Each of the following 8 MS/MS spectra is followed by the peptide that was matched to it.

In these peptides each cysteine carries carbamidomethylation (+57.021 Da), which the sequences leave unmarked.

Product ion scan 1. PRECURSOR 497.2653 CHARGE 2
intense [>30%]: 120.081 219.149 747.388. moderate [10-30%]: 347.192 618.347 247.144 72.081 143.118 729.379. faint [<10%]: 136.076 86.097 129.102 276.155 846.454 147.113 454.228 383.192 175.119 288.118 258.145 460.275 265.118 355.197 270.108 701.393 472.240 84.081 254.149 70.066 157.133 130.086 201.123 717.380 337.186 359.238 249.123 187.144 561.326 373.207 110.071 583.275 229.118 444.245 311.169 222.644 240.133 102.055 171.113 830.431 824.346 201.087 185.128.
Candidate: FVEGTIAEK
Probability: 0.99
From protein: Uncharacterized protein (BJF96_g8525, A0A2J8BU03)
Position in protein: 43-51
Taxon: Verticillium dahliae
Labelled peaks: 72.081 imm. V, 84.081 imm. K-NH3, 86.097 imm. L/I, 102.055 imm. E, 120.081 imm. F, 129.102 y1-H2O, 130.086 y1-NH3, 147.113 y1, 157.133 IA-CO internal, 185.128 IA internal, 201.087 AE internal, 201.123 VE-CO internal, 219.149 a2, 229.118 VE internal, 247.144 b2, 258.145 y2-H2O, 270.108 EGT-H2O internal, 276.155 y2, 288.118 EGT internal, 347.192 y3, 460.275 y4, 561.326 y5, 618.347 y6, 729.379 y7-H2O, 747.388 y7, 846.454 y8

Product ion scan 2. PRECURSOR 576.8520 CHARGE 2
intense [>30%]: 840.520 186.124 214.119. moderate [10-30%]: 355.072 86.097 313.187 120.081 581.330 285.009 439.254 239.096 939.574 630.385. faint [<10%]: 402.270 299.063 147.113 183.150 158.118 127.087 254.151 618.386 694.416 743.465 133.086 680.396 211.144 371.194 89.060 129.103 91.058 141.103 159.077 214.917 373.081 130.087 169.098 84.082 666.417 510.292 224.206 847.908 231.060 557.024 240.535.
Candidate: NVVPLLDAALK
Probability: 0.99
Labelled peaks: 84.082 imm. K-NH3, 86.097 imm. L/I, 129.103 y1-H2O, 130.087 y1-NH3, 147.113 y1, 183.150 PL-CO internal, 186.124 a2, 211.144 PL internal, 214.119 b2, 313.187 b3, 371.194 LDAA internal, 402.270 y4, 439.254 PLLD internal, 510.292 PLLDA internal, 581.330 PLLDAA internal, 630.385 y6, 743.465 y7, 840.520 y8, 939.574 y9

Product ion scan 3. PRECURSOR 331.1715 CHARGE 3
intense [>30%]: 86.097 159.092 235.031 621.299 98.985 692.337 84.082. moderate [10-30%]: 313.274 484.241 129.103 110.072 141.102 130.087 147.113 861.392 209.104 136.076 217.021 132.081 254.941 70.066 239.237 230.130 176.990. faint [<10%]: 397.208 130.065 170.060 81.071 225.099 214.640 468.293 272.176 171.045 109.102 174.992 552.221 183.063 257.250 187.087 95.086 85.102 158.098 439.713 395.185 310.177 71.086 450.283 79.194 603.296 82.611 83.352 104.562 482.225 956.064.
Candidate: LWAHSSYK
Probability: 0.99
Labelled peaks: 84.082 imm. K-NH3, 86.097 imm. L/I, 110.072 imm. H, 129.103 y1-H2O, 130.087 y1-NH3, 136.076 imm. Y, 147.113 y1, 159.092 imm. W, 209.104 AH internal, 225.099 HS internal, 272.176 a2, 310.177 y2, 395.185 WAH internal, 397.208 y3, 439.713 y7²⁺, 484.241 y4, 621.299 y5, 692.337 y6, 861.392 y7-NH3

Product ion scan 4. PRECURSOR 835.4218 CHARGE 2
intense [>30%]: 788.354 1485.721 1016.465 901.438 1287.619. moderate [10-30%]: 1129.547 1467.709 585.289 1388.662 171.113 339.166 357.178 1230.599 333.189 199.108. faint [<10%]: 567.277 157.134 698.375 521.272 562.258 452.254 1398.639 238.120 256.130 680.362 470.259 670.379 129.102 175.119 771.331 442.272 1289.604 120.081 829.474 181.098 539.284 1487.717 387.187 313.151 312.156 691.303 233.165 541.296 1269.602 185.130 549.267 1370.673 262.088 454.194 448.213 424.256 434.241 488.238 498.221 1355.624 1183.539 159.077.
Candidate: AIPTGTLDLPENDSAR
Probability: 0.99
Labelled peaks: 157.134 a2, 159.077 TG internal, 171.113 PT-CO internal, 175.119 y1, 181.098 PT-H2O internal, 185.130 b2, 199.108 PT internal, 238.120 PTG-H2O internal, 256.130 PTG internal, 333.189 y3, 357.178 PTGT internal, 387.187 GTLD internal, 448.213 y4, 470.259 PTGTL internal, 541.296 b6, 562.258 y5, 585.289 PTGTLD internal, 691.303 y6, 771.331 y7-NH3, 788.354 y7, 901.438 y8, 1016.465 y9, 1129.547 y10, 1230.599 y11, 1269.602 y12-H2O, 1287.619 y12, 1370.673 y13-H2O, 1388.662 y13, 1467.709 y14-H2O, 1485.721 y14

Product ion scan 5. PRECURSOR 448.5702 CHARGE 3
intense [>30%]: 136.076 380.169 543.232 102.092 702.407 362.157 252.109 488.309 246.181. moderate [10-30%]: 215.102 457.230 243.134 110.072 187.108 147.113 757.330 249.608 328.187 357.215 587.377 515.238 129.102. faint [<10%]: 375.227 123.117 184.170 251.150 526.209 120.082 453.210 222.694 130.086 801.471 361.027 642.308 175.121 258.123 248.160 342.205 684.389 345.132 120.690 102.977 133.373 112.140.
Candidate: HNQYVDVLEVK
Probability: 0.99
Labelled peaks: 110.072 imm. H, 129.102 y1-H2O, 130.086 y1-NH3, 136.076 imm. Y, 147.113 y1, 187.108 VD-CO internal, 215.102 VD internal, 243.134 LE internal, 246.181 y2, 252.109 b2, 328.187 DVL internal, 342.205 VLE internal, 357.215 y3-H2O, 362.157 b3-H2O, 375.227 y3, 380.169 b3, 457.230 DVLE internal, 488.309 y4, 515.238 a4, 526.209 b4-NH3, 543.232 b4, 587.377 y5, 642.308 b5, 684.389 y6-H2O, 702.407 y6, 757.330 b6, 801.471 y7

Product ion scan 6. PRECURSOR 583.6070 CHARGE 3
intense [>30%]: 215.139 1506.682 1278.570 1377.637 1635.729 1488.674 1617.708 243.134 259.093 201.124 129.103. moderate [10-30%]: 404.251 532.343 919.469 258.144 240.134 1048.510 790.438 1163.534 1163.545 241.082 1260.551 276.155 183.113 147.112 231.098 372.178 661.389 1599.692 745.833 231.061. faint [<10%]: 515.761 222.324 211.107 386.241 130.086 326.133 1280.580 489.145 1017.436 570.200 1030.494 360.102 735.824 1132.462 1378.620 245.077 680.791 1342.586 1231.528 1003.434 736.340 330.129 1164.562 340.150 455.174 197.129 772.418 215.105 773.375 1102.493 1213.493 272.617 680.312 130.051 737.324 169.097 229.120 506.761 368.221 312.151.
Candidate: IEEVDDEEEEKKEK
Probability: 0.99
Labelled peaks: 129.103 y1-H2O, 130.086 y1-NH3, 147.112 y1, 201.124 EV-CO internal, 211.107 EV-H2O internal, 215.105 VD internal, 215.139 a2, 229.120 EV internal, 231.061 DD internal, 231.098 EE-CO internal, 241.082 EE-H2O internal, 243.134 b2, 245.077 DE internal, 258.144 y2-H2O, 259.093 EE internal, 276.155 y2, 330.129 VDD internal, 360.102 DDE internal, 372.178 b3, 386.241 y3-H2O, 404.251 y3, 489.145 DDEE internal, 515.761 y8-H2O²⁺, 532.343 y4, 661.389 y5, 680.312 y11-H2O²⁺, 737.324 b12²⁺, 772.418 y6-H2O, 790.438 y6, 919.469 y7, 1030.494 y8-H2O, 1048.510 y8, 1163.545 y9, 1260.551 y10-H2O, 1278.570 y10, 1377.637 y11, 1488.674 y12-H2O, 1506.682 y12, 1617.708 y13-H2O, 1635.729 y13

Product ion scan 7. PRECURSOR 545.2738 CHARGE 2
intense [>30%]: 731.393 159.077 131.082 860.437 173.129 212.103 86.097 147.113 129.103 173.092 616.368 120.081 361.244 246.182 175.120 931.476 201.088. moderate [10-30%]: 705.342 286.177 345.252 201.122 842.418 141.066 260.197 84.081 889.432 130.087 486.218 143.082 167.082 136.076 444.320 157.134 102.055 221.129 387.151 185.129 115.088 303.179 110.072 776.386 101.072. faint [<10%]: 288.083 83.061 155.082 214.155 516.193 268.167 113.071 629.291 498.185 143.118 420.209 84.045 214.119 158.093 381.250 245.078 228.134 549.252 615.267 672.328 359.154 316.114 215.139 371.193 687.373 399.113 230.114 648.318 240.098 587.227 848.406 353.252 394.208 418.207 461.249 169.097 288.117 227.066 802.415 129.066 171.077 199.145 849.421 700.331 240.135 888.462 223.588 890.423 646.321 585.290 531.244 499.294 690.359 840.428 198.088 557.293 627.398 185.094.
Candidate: ASAEDGDVVVK
Probability: 0.99
From protein: Peroxisomal hydratase-dehydrogenase-epimerase (BJF96_g2464, A0A2J8FHK8)
Position in protein: 367-377
Taxon: Verticillium dahliae
Labelled peaks: 84.045 imm. E-H2O, 84.081 imm. K-NH3, 102.055 imm. E, 129.103 y1-H2O, 130.087 y1-NH3, 131.082 a2, 141.066 b2-H2O, 147.113 y1, 159.077 b2, 212.103 b3-H2O, 230.114 b3, 246.182 y2, 288.083 DGD internal, 288.117 SAE internal, 316.114 AED internal, 345.252 y3, 359.154 b4, 371.193 GDVV internal, 387.151 DGDV internal, 444.320 y4, 616.368 y6, 731.393 y7, 860.437 y8, 931.476 y9

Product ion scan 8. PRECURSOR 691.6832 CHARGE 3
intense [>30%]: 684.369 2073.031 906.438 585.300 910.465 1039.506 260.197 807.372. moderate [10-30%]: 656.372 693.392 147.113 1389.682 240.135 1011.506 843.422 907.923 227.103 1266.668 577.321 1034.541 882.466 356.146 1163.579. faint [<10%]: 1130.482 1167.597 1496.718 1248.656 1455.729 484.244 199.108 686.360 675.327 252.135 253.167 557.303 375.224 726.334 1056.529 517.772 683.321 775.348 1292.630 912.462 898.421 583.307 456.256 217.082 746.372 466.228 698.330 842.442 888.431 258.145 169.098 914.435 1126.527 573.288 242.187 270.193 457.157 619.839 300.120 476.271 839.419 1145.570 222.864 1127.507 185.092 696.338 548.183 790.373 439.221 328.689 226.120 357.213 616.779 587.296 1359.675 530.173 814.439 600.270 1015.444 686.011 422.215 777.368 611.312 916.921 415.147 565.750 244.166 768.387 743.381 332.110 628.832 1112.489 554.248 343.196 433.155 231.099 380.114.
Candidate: LRGEEVPEEKVDDTTDLK
Probability: 0.99
From protein: PCI domain-containing protein (BJF96_g5360, A0A2J8D104)
Position in protein: 228-245
Taxon: Verticillium dahliae
Labelled peaks: 147.113 y1, 199.108 PE-CO internal, 217.082 DT internal, 227.103 PE internal, 240.135 EK-H2O internal, 242.187 y2-H2O, 253.167 b2-NH3, 258.145 EK internal, 260.197 y2, 270.193 b2, 332.110 DDT internal, 343.196 KVD internal, 356.146 PEE internal, 357.213 y3-H2O, 375.224 y3, 433.155 DDTT internal, 456.256 b4, 476.271 y4, 484.244 PEEK internal, 517.772 y9²⁺, 557.303 a5, 573.288 y10-H2O²⁺, 577.321 y5, 583.307 PEEKV internal, 585.300 b5, 656.372 a6, 675.327 y6-NH3, 684.369 b6, 686.011 prec-NH3³⁺, 807.372 y7, 882.466 a8, 888.431 y8-H2O, 898.421 b16-H2O²⁺, 906.438 y8, 910.465 b8, 1011.506 a9, 1034.541 y9, 1039.506 b9, 1145.570 y10-H2O, 1163.579 y10, 1167.597 b10, 1248.656 b11-H2O, 1266.668 b11, 1292.630 y11, 1389.682 y12, 1496.718 b13, 2073.031 prec

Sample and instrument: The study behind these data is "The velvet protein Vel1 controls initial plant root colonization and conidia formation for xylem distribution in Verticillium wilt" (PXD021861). Organism: Verticillium dahliae JR2. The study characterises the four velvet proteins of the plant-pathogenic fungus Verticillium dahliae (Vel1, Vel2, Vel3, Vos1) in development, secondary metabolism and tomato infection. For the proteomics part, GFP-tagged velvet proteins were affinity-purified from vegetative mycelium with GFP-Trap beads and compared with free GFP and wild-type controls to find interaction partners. Mycelium grown 72 h in potato dextrose medium; lysate GFP-Trap pull-down, glycine elution, chloroform-methanol precipitation, RapiGest, trypsin digestion, StageTip cleanup; nanoLC on PepMap C18 50 cm column, Q Exactive HF, HCD, label-free quantification. Enzyme: trypsin. The data come from Q Exactive HF. Fragments with a clear isotope pattern were recalculated as singly charged ions.